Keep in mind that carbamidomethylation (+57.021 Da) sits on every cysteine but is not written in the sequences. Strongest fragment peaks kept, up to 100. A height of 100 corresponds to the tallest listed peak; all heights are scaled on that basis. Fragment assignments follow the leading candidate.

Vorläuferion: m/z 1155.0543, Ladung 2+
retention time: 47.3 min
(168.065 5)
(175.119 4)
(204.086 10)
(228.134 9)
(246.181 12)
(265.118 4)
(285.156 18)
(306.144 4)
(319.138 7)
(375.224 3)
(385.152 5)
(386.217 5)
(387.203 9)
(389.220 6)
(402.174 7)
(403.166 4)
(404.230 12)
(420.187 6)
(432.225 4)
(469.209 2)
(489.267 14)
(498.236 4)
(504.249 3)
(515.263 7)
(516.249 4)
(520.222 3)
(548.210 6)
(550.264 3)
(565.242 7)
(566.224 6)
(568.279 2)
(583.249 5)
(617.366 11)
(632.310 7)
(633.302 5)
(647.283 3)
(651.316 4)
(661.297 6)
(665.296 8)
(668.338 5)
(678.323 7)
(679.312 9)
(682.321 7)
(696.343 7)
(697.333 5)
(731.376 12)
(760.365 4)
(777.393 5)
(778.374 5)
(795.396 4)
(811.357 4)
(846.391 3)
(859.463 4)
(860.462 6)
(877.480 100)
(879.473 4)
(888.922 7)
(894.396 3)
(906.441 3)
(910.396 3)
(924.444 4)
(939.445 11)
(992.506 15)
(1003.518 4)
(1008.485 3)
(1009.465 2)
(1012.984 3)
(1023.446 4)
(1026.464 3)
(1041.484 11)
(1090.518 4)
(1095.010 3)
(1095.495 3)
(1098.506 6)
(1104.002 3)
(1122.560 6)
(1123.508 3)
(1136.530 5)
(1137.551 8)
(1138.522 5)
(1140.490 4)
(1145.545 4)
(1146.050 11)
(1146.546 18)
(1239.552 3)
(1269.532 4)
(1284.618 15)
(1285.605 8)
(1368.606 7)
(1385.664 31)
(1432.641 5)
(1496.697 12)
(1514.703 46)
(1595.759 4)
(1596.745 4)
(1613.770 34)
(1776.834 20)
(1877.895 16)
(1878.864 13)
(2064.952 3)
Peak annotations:
- y2 +VK, 246.181
- y3 +E, 375.224
- y4 +N, 489.267
- y5 +K, 617.366
- y7 +PY, 877.480
- y8 +D, 992.506
- y10 +EY, 1284.618
- y11 +T, 1385.664
- y12 +E, 1514.703
- y13 +V, 1613.770
- y14 +Y, 1776.834
- y14(2+), 888.922
- y15 +T, 1877.895
- y15(2+), 939.445
- y16(2+) +F, 1012.984
- y17(2+) +G, 1041.484
- y18(2+) +N, 1098.506
- b2 +IN, 228.134
- b3 +G, 285.156
- b4 +F, 432.225
- b6 +TY, 696.343
- b7 +V, 795.396
- b8 +E, 924.444
- b12, 1432.641
- y7-H2O, 859.463
- y9-H2O, 1137.551
- y12-H2O, 1496.697
- y13-H2O, 1595.759
- y13-NH3, 1596.745
- y17-NH3, 2064.952
- b5-H2O, 515.263
- b5-NH3, 516.249
- b6-H2O, 678.323
- b6-NH3, 679.312
- b7-H2O, 777.393
- b7-NH3, 778.374
- b8-H2O, 906.441
- b10-H2O, 1136.530
- a4, 404.230
- a6, 668.338
- prec-H2O(2+), 1146.050
- prec-NH3(2+), 1146.546
- internal TY, 265.118
- internal GFT, 306.144
- internal NGF, 319.138
- internal PYK, 389.220
- internal NGFT, 420.187
- internal GFTY, 469.209
- internal DPYK, 504.249
- internal PYKNEV, 731.376
Sequences that fit:
  INGFTYVETEYDPYKNEVK, probability 99%
Mods: none
Elemental formula: C106H153N23O35
Precursor mass error: +1.8 ppm
Share of listed intensity explained: 71%
Precursor neutral mass: 2308.094 Da
Residues whose order the peaks leave open: E10-Y11, P13-Y14, V18-K19

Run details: Digestion: trypsin.